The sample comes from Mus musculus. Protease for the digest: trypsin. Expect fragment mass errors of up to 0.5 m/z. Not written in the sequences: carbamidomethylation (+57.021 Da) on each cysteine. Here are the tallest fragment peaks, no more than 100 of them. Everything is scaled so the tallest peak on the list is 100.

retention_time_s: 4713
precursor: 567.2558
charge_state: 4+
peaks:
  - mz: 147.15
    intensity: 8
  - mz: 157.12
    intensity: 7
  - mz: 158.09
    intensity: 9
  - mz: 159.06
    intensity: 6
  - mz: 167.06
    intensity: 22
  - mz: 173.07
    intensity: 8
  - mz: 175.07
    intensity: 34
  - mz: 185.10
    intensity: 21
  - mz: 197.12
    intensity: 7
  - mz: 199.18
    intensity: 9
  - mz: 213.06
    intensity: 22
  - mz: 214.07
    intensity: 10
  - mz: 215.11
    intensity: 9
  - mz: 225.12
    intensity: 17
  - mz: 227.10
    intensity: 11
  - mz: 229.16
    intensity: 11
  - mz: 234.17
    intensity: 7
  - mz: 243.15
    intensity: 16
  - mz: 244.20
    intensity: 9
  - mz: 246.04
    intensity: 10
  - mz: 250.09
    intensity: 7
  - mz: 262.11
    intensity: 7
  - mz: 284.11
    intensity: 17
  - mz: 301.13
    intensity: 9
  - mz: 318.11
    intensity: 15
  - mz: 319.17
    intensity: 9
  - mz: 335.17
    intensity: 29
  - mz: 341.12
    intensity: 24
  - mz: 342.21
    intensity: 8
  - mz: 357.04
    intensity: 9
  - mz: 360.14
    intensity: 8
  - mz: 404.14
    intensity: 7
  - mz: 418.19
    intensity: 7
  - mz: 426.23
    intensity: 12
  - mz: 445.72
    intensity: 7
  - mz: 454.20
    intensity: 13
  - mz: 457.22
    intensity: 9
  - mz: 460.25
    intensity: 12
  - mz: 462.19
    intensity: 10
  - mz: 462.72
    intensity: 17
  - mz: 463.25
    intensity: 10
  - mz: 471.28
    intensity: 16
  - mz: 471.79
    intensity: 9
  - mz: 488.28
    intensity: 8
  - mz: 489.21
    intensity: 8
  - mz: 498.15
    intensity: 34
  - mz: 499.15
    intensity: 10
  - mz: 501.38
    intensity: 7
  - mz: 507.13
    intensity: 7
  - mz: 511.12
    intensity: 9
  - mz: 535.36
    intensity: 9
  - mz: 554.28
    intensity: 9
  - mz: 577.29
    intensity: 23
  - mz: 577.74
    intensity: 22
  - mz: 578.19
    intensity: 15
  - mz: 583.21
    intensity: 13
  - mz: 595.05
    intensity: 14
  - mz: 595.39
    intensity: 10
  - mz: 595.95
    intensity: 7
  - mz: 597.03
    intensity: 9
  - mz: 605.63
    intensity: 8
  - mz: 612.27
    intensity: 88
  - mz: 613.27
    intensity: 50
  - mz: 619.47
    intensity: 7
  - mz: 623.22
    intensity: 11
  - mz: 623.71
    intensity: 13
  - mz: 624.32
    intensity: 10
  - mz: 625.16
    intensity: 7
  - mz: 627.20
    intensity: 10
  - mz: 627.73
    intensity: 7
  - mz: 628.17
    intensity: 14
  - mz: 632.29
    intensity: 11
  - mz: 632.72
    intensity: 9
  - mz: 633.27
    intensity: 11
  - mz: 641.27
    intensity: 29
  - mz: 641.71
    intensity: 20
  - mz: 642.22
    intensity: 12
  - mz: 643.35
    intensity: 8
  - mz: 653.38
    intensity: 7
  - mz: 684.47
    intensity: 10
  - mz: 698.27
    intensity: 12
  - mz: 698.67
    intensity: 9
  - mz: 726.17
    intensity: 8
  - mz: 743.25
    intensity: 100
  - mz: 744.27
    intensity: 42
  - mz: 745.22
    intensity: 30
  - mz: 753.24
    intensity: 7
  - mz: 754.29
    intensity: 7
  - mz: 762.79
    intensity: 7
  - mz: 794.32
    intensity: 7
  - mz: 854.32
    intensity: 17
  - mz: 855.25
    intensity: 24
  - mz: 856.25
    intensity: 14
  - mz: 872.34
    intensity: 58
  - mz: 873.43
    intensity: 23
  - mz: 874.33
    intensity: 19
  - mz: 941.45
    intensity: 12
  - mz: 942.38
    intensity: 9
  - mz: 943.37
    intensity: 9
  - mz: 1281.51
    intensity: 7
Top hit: HSKTPENFPDAGLEMNYCR (almost certain)
Molecular formula: C96H144N28O32S2
Calculated monoisotopic mass: 2264.9943 Da
Bond coverage: 11 of 18
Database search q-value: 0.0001
Source protein: Plasminogen (Plg, P20918)
Position in protein: 409-427
Taxon: Mus musculus
Fragment ions:
y1-H2O 157.12
y1-NH3 158.09
y1 175.07
a2 197.12
b2 225.12
y2-NH3 318.11
y2 335.17
a4 426.23
b4 454.20
b8++ 471.28
y3 498.15
y3 isotope 499.15
b10++ 577.29
y4 612.27
b12-H2O++ 632.29
b12++ 641.27
b18+++ or b13++ 698.27
y5 743.25
y5 isotope 744.27
y6-H2O 854.32
y6 872.34
y6 isotope 873.43
b8 941.45
b12 1281.51